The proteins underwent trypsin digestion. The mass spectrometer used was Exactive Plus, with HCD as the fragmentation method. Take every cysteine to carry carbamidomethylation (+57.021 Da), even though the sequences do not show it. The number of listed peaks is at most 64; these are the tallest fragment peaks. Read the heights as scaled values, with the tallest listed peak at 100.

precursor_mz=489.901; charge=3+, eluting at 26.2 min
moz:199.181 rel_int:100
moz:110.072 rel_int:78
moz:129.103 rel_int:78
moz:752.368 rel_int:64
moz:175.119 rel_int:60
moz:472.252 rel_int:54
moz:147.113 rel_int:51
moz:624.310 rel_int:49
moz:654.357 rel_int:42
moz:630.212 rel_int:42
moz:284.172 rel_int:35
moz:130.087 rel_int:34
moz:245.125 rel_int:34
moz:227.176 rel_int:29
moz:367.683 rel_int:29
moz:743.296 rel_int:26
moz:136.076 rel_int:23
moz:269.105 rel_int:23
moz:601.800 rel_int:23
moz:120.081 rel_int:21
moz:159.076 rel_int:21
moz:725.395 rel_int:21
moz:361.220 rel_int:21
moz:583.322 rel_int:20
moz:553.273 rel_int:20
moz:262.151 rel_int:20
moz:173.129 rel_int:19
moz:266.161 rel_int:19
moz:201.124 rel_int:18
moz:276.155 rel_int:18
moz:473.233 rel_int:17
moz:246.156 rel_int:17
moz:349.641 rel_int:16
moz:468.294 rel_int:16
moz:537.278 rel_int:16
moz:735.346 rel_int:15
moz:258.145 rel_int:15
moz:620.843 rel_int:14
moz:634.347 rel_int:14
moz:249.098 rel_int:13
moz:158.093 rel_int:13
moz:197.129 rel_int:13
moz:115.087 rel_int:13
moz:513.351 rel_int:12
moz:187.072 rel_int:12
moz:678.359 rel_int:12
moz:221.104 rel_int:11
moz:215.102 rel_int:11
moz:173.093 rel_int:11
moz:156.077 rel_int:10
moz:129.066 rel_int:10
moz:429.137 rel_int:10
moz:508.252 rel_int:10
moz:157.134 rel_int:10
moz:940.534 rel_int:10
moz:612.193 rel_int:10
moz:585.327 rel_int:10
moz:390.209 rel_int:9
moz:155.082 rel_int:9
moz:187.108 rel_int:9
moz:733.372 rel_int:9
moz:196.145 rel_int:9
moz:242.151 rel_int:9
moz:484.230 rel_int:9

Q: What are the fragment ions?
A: 147.113 y1 | 284.172 y2 | 468.294 y4 | 583.322 y5 | 654.357 y6 | 725.395 y7 | 269.105 b2 | 429.137 b3 | 630.212 b5 | 743.296 b6 | 129.103 y1-H2O | 130.087 y1-NH3 | 266.161 y2-H2O | 110.072 Imm-H

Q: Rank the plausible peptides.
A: MHCSNLAADALHK
Chance of being right: 0.99
Next best: none found
Apparently also in the isolation window: LLQAYQSR (2+, m/z 489.77): 175.119 y1 | 227.176 b2 | 262.151 y2 | 390.209 y3 | 553.273 y4 | 624.310 y5 | 752.368 y6